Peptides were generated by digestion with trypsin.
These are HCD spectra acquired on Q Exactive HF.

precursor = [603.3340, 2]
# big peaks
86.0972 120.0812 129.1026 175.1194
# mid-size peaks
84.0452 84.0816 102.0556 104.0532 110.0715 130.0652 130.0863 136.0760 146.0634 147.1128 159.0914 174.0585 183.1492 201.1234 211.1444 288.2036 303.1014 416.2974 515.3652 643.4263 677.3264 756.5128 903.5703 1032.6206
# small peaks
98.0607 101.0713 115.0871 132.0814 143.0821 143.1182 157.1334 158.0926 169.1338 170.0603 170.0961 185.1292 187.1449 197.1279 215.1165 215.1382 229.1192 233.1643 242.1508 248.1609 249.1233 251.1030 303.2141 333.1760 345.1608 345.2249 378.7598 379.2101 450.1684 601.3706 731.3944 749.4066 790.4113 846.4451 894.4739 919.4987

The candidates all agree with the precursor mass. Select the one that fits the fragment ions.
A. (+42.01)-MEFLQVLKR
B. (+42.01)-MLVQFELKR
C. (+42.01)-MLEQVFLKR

Select A ((+42.01)-MEFLQVLKR).

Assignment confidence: secure
Identified fragments: imm(E-H2O) (84.0452) | imm(K-NH3) (84.0816) | imm(L/I) (86.0972) | imm(Q) (101.0713) | imm(E) (102.0556) | imm(M) (104.0532) | imm(F) (120.0812) | a(1) (146.0634) | y(1)-NH3 (158.0926) | b(1) (174.0585) | y(1) (175.1194) | internal-LQ (242.1508) | b(2) (303.1014) | y(2) (303.2141) | y(6)^2+ (378.7598) | y(3) (416.2974) | b(3) (450.1684) | y(4) (515.3652) | y(5) (643.4263) | y(6) (756.5128) | y(7) (903.5703) | y(8) (1032.6206)